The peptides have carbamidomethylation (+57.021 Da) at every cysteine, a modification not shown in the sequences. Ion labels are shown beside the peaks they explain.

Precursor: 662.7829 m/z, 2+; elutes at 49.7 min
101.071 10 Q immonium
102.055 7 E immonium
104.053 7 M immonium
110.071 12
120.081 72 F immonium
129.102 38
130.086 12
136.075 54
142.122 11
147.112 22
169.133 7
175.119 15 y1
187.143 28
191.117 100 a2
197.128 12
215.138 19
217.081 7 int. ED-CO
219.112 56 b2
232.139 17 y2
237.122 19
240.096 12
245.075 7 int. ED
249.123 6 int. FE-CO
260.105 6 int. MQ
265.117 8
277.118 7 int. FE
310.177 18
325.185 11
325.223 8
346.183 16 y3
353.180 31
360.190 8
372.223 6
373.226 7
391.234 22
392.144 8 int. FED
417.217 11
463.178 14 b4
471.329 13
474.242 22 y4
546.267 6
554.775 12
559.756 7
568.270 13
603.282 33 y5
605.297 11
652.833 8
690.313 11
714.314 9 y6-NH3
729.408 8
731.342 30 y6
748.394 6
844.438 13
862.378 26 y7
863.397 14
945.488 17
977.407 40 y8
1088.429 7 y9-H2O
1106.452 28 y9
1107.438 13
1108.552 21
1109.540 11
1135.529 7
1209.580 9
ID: AFEDMQEQNGR 0.99
Modifications: none; Molecular formula: C53H81N17O21S; Theoretical neutral mass: 1323.5514 Da; Precursor mass error: -0.1 ppm; Explained intensity: 49%; Cleavages seen: 9 of 10; Protein match: E3 ubiquitin-protein ligase BRE1B (RNF40, O75150); Residues: 764-774; Species: Homo sapiens; Observed mass: 1323.551 Da; Residues the ladder does not order: A1-F2

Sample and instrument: The material is from Homo sapiens. Fragmentation used: HCD.